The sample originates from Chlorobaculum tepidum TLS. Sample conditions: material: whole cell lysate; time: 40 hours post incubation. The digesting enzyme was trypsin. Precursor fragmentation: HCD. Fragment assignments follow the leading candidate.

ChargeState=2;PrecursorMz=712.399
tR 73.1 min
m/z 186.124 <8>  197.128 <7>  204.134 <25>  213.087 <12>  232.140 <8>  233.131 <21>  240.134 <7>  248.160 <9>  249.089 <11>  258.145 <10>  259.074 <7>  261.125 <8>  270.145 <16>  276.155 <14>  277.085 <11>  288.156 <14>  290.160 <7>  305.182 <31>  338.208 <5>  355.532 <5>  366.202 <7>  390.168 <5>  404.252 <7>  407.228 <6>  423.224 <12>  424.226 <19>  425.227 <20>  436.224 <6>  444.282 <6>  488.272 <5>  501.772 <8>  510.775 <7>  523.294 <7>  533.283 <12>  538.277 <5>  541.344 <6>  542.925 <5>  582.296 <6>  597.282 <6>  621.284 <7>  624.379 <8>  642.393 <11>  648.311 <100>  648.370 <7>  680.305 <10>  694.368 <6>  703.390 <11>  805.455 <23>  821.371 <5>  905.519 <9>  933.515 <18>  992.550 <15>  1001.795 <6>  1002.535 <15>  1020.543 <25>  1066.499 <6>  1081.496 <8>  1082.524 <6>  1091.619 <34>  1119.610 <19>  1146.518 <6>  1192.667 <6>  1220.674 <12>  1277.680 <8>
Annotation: 204.134 is y2, 305.182 is y3, 404.252 is y4, 541.344 is b5, 642.393 is b6, 805.455 is b7, 933.515 is b8, 1020.543 is b9, 510.775 is b9++, 1119.610 is b10, 1220.674 is b11, 1277.680 is b12, 186.124 is y2-H2O, 288.156 is y3-NH3, 624.379 is b6-H2O, 1002.535 is b9-H2O, 501.772 is b9-H2O++, 905.519 is a8, 992.550 is a9, 1091.619 is a10, 1192.667 is a11, 703.390 is precursor-H2O++, 240.134 is internal-VTG-H2O, 258.145 is internal-VTG
Suggested sequence: RVVVSTYQSVTGK
Match probability: 99%
Formula: C62H106N18O20
Calculated monoisotopic mass: 1422.7831 Da
Bond coverage: 8 of 12
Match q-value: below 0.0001
Order taken from the database: R1-S5